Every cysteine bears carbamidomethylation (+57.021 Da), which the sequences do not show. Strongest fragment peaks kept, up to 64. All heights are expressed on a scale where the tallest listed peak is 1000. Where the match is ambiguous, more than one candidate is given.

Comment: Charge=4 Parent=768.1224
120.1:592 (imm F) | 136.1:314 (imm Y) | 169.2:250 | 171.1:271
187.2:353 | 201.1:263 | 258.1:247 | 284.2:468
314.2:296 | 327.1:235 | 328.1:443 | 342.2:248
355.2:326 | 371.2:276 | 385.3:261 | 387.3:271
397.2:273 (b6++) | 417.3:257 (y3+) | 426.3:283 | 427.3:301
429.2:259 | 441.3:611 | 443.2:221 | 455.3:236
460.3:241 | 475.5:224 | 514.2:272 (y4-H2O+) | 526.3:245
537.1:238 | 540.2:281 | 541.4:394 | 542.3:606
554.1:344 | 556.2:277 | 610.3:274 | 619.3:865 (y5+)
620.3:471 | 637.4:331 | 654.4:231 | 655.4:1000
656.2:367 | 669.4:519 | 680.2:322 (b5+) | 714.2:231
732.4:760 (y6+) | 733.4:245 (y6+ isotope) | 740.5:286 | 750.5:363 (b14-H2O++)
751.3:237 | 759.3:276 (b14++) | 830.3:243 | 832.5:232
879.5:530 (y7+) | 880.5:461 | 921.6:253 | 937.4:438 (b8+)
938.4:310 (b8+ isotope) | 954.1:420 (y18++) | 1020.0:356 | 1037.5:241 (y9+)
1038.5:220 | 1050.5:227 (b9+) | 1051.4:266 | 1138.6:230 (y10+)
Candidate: YQCDLISGLLPADAADDLTSAFISDLER
Probability: 90%
Formula: C133H209N33O48S | Precursor mass error: -1.4 ppm | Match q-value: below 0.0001 | Measured neutral mass: 3068.460 Da

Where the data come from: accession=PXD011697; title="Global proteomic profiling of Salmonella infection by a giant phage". Recorded for this sample: organism: Salmonella enterica serovar Typhimurium; material: cells; medium: M9CA medium with glucose. The digestion used trypsin. MS instrument: Orbitrap Fusion Lumos. Expect fragment mass errors of up to 0.5 m/z.